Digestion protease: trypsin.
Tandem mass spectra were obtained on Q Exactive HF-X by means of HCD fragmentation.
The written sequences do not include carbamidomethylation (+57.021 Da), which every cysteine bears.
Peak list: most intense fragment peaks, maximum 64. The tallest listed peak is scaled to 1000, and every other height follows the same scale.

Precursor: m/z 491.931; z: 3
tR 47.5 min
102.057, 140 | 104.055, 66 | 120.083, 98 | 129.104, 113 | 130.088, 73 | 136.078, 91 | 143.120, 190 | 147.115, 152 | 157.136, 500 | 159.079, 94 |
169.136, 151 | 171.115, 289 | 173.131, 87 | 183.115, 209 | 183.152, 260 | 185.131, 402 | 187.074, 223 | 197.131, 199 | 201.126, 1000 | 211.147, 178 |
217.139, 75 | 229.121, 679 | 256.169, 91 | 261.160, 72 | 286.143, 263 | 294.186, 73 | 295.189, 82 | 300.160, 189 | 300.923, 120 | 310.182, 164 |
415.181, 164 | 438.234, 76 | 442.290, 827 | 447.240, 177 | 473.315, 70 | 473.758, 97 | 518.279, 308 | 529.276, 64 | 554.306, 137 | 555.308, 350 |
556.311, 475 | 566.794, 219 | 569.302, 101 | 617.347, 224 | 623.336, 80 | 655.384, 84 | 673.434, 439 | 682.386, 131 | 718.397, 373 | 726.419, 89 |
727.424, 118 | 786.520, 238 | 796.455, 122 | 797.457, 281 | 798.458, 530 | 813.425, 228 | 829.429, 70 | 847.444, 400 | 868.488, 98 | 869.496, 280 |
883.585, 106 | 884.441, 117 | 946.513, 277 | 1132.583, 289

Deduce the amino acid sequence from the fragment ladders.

In neutral form, the 3+ precursor at m/z 491.931 has a mass of 1472.771 Da.

y ions, from the C-terminus, starting at water plus a proton (19.018):
y1 147.115: +128.097 = K
y2 310.182: +163.067 = Y
y3 447.240: +137.058 = H
y4 518.279: +71.039 = A
y5 617.347: +99.068 = V
y6 718.397: +101.050 = T
y7 847.444: +129.047 = E
y8 946.513: +99.069 = V
y ion 1132.583: +186.070 = a gap (could be W, or A + D, or E + G, in either order)
From the end of the y ladder to the whole peptide (MH+): 341.20 = a gap, left open

The steps fix <gap 341.20><gap 186.070>VETVAHYK, where a mass stands for residues that they leave open.

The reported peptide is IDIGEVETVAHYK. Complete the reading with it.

Gap 341.20 -> IDI (341.195)
Gap 186.070 -> GE (186.064)
Whole peptide: calculated 1472.751 Da, measured 1472.771.

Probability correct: 0.99
Matched peaks: immonium E at 102.057, y1-18 at 129.104, y1-17 at 130.088, immonium Y at 136.078, y1 at 147.115, a2 at 201.126, b2 at 229.121, int. DIG at 286.143, int. IGE at 300.160, y2 at 310.182, y3 at 447.240, y8^2 at 473.758, y4 at 518.279, y9-18^2 at 529.276, y10^2 at 566.794, y5 at 617.347, y11^2 at 623.336, y6 at 718.397, y7-18 at 829.429, y7 at 847.444, y8 at 946.513, y10 at 1132.583
Probable second peptide in the scan: VPITVVIGGK, 2+, precursor 491.82. Ions: b2 at 197.131, y3 at 261.160, y5 at 473.315, y7 at 673.434, y8 at 786.520